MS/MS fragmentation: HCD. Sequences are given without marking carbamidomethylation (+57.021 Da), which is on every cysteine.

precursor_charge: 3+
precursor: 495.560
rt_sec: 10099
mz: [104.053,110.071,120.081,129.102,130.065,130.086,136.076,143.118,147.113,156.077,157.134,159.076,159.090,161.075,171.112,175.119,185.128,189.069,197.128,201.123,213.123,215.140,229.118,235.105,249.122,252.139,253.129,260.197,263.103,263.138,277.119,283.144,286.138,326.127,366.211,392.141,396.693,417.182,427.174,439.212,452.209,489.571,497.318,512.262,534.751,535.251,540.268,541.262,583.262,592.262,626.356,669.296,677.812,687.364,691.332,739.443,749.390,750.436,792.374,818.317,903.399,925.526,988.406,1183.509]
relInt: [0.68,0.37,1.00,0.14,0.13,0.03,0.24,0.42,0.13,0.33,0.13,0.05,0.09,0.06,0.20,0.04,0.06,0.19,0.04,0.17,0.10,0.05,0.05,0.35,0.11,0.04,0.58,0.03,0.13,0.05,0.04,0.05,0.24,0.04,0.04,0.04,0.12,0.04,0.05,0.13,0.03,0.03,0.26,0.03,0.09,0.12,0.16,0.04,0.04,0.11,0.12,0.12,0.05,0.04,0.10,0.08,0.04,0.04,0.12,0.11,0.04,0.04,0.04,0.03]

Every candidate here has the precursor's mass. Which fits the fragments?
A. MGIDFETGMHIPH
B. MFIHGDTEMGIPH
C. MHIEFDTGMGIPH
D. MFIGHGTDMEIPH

A
Compare the matched b and y ions: 12 for A, 3 for B, 3 for C and 3 for D.

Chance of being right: 0.99
Fragment ions:
| m/z | ion |
|---|---|
| 104.05 | imm M |
| 110.07 | imm H |
| 120.08 | imm F |
| 143.12 | int(GI-28) |
| 156.08 | y1 |
| 159.08 | int(TG) |
| 161.08 | a2 |
| 171.11 | int(GI) |
| 189.07 | b2 |
| 201.12 | int(ID-28) |
| 229.12 | int(ID) |
| 249.12 | int(FE-28) |
| 252.14 | y4(2+) |
| 253.13 | y2 |
| 263.10 | int(DF) |
| 277.12 | int(FE) |
| 286.14 | int(GID) |
| 326.13 | int(GMH) |
| 366.21 | y3 |
| 392.14 | int(DFE) |
| 396.69 | y7(2+) |
| 417.18 | b4 |
| 427.17 | int(TGMH) |
| 439.21 | int(GMHI) |
| 452.21 | y8-18(2+) |
| 534.75 | y9(2+) |
| 535.25 | y9(2+)+i |
| 583.26 | y10-18(2+) |
| 592.26 | y10(2+) |
| 691.33 | y6 |
| 792.37 | y7 |
| 1183.51 | y10 |